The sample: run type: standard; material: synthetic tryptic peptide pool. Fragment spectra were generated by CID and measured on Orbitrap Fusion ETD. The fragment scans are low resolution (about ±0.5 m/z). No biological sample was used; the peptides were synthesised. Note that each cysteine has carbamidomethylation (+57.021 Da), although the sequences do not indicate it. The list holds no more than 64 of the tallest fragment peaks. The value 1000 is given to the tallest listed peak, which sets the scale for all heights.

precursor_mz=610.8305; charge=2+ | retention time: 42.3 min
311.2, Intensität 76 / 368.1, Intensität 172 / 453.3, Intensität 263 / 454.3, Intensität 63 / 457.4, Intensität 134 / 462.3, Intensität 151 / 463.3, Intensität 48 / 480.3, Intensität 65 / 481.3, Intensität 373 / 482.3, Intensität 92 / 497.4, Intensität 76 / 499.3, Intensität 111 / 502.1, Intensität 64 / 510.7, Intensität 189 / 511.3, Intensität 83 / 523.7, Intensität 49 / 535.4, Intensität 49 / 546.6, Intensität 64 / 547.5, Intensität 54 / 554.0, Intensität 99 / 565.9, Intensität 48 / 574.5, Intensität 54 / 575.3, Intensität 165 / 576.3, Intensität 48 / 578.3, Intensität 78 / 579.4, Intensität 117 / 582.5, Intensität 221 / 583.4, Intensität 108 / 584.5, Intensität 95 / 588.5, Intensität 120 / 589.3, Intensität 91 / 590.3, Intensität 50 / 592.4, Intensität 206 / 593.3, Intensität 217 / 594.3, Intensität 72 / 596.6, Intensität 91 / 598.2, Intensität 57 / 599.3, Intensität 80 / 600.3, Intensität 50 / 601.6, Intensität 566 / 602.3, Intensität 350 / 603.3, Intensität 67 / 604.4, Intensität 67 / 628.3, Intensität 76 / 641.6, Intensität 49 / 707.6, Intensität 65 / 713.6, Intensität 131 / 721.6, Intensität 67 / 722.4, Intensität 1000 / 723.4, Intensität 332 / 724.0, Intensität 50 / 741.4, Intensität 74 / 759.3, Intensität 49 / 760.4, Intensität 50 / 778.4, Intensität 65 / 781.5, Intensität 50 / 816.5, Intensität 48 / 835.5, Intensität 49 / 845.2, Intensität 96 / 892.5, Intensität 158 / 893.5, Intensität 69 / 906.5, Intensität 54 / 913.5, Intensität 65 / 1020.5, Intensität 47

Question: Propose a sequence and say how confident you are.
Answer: EAQGIFIDLSK
Confidence: near certain

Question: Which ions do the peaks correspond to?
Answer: 311.2 (b3-H2O); 368.1 (b4-H2O); 462.3 (y4); 463.3 (y4 isotope); 481.3 (b5-H2O); 482.3 (b5-H2O isotope); 499.3 (b5); 575.3 (y5); 576.3 (y5 isotope); 601.6 (p-H2O++); 628.3 (b6-H2O); 722.4 (y6); 723.4 (y6 isotope); 741.4 (b7-H2O); 759.3 (b7); 835.5 (y7); 892.5 (y8); 893.5 (y8 isotope); 1020.5 (y9)

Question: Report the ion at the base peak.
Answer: You are looking at y6 at m/z 722.4, which corresponds to the last 6 residues (FIDLSK), charge 1+.

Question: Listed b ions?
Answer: b5 and b7.

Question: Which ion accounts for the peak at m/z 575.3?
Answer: Identity of m/z 575.3: y5 - the last 5 residues (IDLSK), charge 1+.

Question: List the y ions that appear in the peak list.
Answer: y4, y5, y6, y7, y8 and y9.